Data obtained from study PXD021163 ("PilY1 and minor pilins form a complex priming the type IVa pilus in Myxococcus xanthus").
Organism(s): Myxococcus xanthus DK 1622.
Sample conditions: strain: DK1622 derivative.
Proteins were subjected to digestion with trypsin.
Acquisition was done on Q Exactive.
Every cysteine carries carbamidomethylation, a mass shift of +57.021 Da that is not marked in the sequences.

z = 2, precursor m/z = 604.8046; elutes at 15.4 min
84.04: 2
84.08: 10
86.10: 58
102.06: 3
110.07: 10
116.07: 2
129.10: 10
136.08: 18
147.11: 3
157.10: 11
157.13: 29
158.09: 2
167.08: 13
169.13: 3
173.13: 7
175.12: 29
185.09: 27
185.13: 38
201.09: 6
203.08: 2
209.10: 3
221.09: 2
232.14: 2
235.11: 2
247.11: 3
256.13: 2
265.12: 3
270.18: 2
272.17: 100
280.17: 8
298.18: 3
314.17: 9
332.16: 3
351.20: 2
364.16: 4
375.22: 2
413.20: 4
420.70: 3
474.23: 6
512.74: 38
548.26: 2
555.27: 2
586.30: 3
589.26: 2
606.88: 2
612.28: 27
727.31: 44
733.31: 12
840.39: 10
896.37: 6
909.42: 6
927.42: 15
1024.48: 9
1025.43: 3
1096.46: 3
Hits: {"IAPSIDGGGHER": "99%"}
Formula: C50H81N17O18; Calculated monoisotopic mass: 1207.5945 Da; Mass error: +0.1 ppm; Bonds covered: 8 of 11; From protein: Cysteine desulfurase IscS (iscS, Q1D2G6); Taxon: Myxococcus xanthus; Order not fixed by the main ion series: G8-E11
Marked peaks: 175.12 = y1, 555.27 = y5, 612.28 = y6, 727.31 = y7, 364.16 = y7++, 840.39 = y8, 420.70 = y8++, 927.42 = y9, 1024.48 = y10, 512.74 = y10++, 548.26 = y11++, 185.13 = b2, 158.09 = y1-NH3, 909.42 = y9-H2O, 351.20 = b4-H2O, 157.13 = a2, 157.10 = PS-CO internal, 167.08 = PS-H2O internal, 185.09 = PS internal, 256.13 = APS internal, 280.17 = PSI-H2O internal, 298.18 = PSI internal, 413.20 = PSID internal, 84.04 = imm. E-H2O, 86.10 = imm. L/I, 102.06 = imm. E, 110.07 = imm. H
Further peaks fit a co-eluting peptide: IAEYGSDSDPR [z=2] - 272.17 = y2, 314.17 = b3, 474.23 = y4, 589.26 = y5, 733.31 = y7, 896.37 = y8, 1096.46 = y10